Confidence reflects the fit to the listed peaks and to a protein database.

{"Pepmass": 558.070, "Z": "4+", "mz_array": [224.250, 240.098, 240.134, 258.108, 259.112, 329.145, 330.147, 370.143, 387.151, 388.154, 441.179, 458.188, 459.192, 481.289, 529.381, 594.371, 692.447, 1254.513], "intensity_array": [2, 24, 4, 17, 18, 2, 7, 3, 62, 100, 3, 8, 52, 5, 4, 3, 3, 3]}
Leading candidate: VARPGIEESIEKDIYILRK
Certainty: 0.60
Alternative assignments: none
Precursor neutral mass: 2228.251 Da
Peak labels: 481.289 -> b5 | 529.381 -> y4 | 594.371 -> b6 | 692.447 -> y5

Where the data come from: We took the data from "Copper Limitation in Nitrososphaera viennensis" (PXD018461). The sample comes from Nitrososphaera viennensis EN76. Sample conditions: strain: EN76; material: cells; treatment: copper limitation (TETA chelator); time: 13 days; extract: TRIzol protein extract. Digestion protease: trypsin. MS instrument: Q Exactive Plus. Fragment m/z values are singly charged equivalents where a charge could be assigned, and as recorded otherwise.